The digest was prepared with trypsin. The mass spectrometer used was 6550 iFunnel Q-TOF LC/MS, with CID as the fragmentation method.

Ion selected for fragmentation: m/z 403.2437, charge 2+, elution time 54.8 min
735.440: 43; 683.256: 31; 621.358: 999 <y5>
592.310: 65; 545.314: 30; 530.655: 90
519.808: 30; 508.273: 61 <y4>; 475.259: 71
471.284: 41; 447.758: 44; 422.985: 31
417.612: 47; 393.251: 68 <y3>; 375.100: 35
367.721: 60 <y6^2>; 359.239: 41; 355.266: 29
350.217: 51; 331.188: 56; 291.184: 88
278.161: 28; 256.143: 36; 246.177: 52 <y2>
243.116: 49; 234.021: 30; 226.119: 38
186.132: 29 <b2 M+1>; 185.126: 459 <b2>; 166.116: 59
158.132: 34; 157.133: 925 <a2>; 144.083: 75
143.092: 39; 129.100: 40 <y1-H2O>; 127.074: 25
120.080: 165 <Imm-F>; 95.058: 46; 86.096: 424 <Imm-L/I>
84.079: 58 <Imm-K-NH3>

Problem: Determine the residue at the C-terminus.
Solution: Lysine, i.e. K.

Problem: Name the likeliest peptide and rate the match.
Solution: AIIDFVK (high, 95%)

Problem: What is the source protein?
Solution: Uncharacterized protein (L484_010030, W9SA57, Morus notabilis), residues 330 to 336.